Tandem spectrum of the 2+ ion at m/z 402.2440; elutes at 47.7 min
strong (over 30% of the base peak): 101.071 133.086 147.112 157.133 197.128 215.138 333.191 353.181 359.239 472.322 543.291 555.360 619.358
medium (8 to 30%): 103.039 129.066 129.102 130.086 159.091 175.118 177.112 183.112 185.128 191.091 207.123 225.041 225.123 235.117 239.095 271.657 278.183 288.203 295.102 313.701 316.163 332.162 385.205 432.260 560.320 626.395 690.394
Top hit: LAM[Oxidation]IAIR
Probability correct: 99%
Mods: oxidation on M3; Elemental formula: C35H66N10O9S; Error: -0.1 ppm; Intensity explained: 29%; Bonds covered: 6 of 6; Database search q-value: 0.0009; Observed mass: 802.473 Da; Order not fixed by the main ion series: none
Marked peaks:
mz,ion
175.118,y1
288.203,y2
359.239,y3
472.322,y4
619.358,y5
690.394,y6
185.128,b2
332.162,b3
555.360,y5-CH4SO
626.395,y6-CH4SO
157.133,a2

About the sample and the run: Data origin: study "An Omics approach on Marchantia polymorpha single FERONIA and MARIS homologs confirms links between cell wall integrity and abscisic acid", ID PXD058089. Sample organism: Marchantia polymorpha. The proteins were cleaved with trypsin. Fragmentation by HCD; spectra measured on Q Exactive Plus.